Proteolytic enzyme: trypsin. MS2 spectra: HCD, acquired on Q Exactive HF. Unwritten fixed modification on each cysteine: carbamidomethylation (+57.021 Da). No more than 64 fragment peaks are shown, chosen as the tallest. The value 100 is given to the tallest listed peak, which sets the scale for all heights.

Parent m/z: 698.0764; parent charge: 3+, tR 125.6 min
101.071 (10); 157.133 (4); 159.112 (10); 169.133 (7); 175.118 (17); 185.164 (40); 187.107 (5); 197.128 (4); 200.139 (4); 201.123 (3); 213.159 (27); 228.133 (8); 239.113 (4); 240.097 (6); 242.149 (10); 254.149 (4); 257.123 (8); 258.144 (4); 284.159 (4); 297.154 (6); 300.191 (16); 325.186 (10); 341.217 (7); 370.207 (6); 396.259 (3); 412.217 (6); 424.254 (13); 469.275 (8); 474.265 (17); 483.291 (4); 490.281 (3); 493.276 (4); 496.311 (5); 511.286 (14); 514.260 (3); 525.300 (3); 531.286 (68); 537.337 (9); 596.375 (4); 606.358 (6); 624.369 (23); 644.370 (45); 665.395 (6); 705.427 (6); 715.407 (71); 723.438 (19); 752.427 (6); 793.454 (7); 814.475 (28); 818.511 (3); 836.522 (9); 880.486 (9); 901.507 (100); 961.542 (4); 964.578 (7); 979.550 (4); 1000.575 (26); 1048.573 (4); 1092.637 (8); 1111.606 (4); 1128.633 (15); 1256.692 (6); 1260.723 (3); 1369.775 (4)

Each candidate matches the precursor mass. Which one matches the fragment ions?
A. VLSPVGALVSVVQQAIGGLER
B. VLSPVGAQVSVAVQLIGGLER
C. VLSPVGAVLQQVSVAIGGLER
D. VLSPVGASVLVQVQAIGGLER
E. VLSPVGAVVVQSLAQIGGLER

Chosen: C (VLSPVGAVLQQVSVAIGGLER). Matched b and y ions: 11 for A, 9 for B, 19 for C, 9 for D and 10 for E.

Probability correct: 99%
Ions assigned:
101.071,immonium Q
159.112,int VS-28
169.133,int PV-28
175.118,y1
185.164,a2
187.107,int VS
197.128,int PV
200.139,int QV-28
201.123,int LS
213.159,b2
228.133,int QV
242.149,int LQ
254.149,int PVG
257.123,int QQ
258.144,int SVA
284.159,int SPV
300.191,b3
325.186,int PVGA
341.217,int VLQ
370.207,int LQQ
424.254,int PVGAV
469.275,int VLQQ
474.265,y4
496.311,b5
514.260,y5-17
531.286,y5
537.337,int PVGAVL
596.375,a7
606.358,b7-18
624.369,b7
644.370,y6
705.427,b8-18
715.407,y7
723.438,b8
814.475,y8
818.511,b9-18
836.522,b9
901.507,y9
964.578,b10
1000.575,y10
1092.637,b11
1111.606,y11-17
1128.633,y11
1256.692,y12
1260.723,b13-18
1369.775,y13